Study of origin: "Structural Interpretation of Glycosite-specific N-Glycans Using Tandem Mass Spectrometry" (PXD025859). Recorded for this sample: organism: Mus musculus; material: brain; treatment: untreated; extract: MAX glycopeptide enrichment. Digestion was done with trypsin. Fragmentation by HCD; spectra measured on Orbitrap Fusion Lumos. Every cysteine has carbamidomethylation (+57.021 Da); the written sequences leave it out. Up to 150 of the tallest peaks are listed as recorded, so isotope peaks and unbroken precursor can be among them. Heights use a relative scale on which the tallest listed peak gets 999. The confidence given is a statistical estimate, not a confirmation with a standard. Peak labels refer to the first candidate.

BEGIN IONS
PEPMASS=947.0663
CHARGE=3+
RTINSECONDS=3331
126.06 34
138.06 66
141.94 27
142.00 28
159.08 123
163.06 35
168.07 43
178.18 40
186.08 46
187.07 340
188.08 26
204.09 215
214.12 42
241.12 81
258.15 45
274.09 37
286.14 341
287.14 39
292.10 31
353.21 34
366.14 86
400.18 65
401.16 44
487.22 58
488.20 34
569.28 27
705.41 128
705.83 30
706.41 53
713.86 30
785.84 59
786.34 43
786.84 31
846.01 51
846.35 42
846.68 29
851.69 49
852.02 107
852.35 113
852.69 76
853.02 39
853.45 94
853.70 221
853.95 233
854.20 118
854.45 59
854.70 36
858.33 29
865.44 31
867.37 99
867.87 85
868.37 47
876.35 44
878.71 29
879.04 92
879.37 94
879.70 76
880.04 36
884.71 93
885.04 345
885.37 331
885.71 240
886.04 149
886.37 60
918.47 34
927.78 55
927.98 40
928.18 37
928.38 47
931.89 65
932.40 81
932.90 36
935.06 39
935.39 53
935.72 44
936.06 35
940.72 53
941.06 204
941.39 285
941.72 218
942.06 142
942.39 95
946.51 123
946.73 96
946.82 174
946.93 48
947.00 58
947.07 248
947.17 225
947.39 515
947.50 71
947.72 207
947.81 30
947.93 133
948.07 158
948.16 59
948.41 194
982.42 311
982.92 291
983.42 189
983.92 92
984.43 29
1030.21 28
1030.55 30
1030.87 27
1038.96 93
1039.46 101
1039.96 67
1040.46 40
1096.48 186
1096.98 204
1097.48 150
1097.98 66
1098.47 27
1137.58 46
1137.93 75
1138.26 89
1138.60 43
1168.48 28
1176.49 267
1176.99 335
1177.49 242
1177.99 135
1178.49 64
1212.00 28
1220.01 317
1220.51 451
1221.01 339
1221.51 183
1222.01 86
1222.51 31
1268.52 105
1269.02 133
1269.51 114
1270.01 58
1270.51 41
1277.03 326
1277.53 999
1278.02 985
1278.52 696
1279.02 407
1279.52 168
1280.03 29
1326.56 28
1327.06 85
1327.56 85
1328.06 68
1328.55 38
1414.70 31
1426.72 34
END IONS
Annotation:
1277.53 → y22^2
1278.02 → y22^2+i
1278.52 → y22^2+2i
947.39 → p^3+i
1220.51 → y21^2+i
1279.02 → y22^2+3i
885.04 → y23^3
286.14 → b3
187.07 → b2
1221.01 → y21^2+2i
1176.99 → y20^2+i
885.37 → y23^3+i
1220.01 → y21^2
982.42 → y17^2
982.92 → y17^2+i
941.39 → p-H2O^3+i
1176.49 → y20^2
947.07 → p^3
1177.49 → y20^2+2i
885.71 → y23^3+2i
941.72 → p-H2O^3+2i
947.72 → p^3+2i
941.06 → p-H2O^3
1096.98 → y19^2+i
983.42 → y17^2+2i
1096.48 → y19^2
1221.51 → y21^2+3i
1097.48 → y19^2+2i
886.04 → y23^3+3i
942.06 → p-H2O^3+3i
1177.99 → y20^2+3i
1269.02 → y22-H2O^2+i
705.41 → y6
159.08 → a2
1269.51 → y22-H2O^2+2i
852.35 → y22^3+i
852.02 → y22^3
1268.52 → y22-H2O^2
1039.46 → y18^2+i
867.37 → y15^2
1038.96 → y18^2
983.92 → y17^2+3i
867.87 → y15^2+i
1327.06 → y23^2
1327.56 → y23^2+i
932.40 → y16^2+i
852.69 → y22^3+2i
1328.06 → y23^2+2i
1039.96 → y18^2+2i
1097.98 → y19^2+3i
931.89 → y16^2
785.84 → y14^2
1270.01 → y22-H2O^2+3i
706.41 → y6+i
868.37 → y15^2+2i
258.15 → a3
401.16 → b4
876.35 → b8
786.34 → y14^2+i
1040.46 → y18^2+3i
853.02 → y22^3+3i
287.14 → b3+i
1328.55 → y23^2+3i
932.90 → y16^2+2i
488.20 → b5
353.21 → y6^2
865.44 → y7
786.84 → y14^2+2i
705.83 → y13^2
858.33 → b8-H2O
569.28 → y10^2
188.08 → b2+i
Call: DAVN(+0.98)SCDITEYCTGDSGQCPPNLHK, likely or DAVNSCDITEYCTGDSGQCPPNLHK via the M+1 peak, long shot
Source protein: Disintegrin and metalloproteinase domain-containing protein 23 (Adam23, Q9R1V7)
Organism: Mus musculus